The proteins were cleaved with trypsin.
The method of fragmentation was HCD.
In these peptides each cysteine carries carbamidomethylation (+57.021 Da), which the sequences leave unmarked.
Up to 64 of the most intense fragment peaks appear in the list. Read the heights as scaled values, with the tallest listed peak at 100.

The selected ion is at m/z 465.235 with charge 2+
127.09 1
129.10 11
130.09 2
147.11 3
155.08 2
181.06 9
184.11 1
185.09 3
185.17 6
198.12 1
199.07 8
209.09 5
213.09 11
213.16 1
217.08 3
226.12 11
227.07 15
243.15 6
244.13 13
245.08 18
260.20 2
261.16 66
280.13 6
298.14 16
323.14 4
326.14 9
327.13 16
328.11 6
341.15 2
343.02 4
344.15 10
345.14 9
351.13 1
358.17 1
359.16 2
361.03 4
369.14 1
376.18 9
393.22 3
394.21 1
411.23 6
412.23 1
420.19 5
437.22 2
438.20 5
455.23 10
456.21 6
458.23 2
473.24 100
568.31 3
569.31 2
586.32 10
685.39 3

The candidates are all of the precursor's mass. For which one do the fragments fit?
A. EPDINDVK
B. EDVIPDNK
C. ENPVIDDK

B fits best. How many b and y ions does each candidate match? 1 for A, 8 for B and 2 for C.

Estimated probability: 0.99
Peak assignments:
* 473.24 = y4
* 261.16 = y2
* 245.08 = b2
* 327.13 = int(PDN)
* 227.07 = b2-H2O
* 244.13 = y2-NH3
* 129.10 = y1-H2O
* 213.09 = int(PD)
* 455.23 = y4-H2O
* 586.32 = y5
* 344.15 = b3
* 376.18 = y3
* 326.14 = b3-H2O
* 456.21 = y4-NH3
* 243.15 = y2-H2O
* 185.17 = int(VI-CO)
* 147.11 = y1
* 217.08 = a2
* 685.39 = y6
* 185.09 = int(PD-CO)
* 568.31 = y5-H2O
* 359.16 = y3-NH3
* 130.09 = y1-NH3
* 358.17 = y3-H2O
* 213.16 = int(VI)